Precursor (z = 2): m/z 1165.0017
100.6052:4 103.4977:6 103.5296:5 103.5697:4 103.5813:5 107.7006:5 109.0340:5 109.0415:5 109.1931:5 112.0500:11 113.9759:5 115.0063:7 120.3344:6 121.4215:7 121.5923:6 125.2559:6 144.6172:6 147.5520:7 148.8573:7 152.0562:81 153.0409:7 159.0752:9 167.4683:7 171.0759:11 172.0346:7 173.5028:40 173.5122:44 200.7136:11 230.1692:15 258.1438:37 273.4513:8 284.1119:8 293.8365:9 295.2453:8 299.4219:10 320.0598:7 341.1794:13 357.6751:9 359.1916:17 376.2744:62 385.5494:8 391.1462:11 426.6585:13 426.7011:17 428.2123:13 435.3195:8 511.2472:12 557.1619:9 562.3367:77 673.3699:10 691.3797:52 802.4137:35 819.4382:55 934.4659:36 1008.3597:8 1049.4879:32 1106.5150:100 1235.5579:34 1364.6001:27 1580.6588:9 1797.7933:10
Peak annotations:
ion	m/z
y(8)	1106.52
y(3)	562.34
y(1)	376.27
y(5)	819.44
y(4)	691.38
b(3)	258.14
y(6)	934.47
y(5)-NH3	802.41
y(9)	1235.56
y(7)	1049.49
y(10)	1364.60
b(4)	359.19
tag ion	230.17
b(4)-H2O	341.18
b(5)-H2O	428.21
int STSD	391.15
y(4)-H2O	673.37
y(12)	1580.66
b(2)	159.08
Candidate: TGVTSTSDSEEEGDDQEGEK(+229.16) (99%)
Modified residues: a TMT 6/10/11-plex tag on K20 | Elemental formula: C88[13C]4H146N23[15N]O46 | Monoisotopic mass: 2327.9928 Da | Error: -1.7 ppm | Intensity explained: 58% | Backbone bonds with an ion: 13 of 19 | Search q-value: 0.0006 | Protein's organism: Homo sapiens

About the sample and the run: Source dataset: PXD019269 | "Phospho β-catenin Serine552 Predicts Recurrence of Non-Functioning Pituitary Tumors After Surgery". The sample was obtained from Homo sapiens. SDS lysis of frozen tumour tissue, pooling per subgroup, trypsin digestion, TMT 4-plex labelling, basic pH RP fractionation into 12 fractions, TiO2 phosphopeptide enrichment; nanoLC-MS/MS on Orbitrap Fusion/Velos, HCD, data-dependent. Sample details: material: pituitary tumour tissue; clinical group: non-functioning pituitary tumour; extract: TiO2 phosphopeptide enrichment; tmt channels: non-invasive/non-recurrent (126), invasive (127, 129), recurrent (130); fraction: bRPLC fraction 4. The digesting enzyme was trypsin. The spectra were recorded with HCD fragmentation.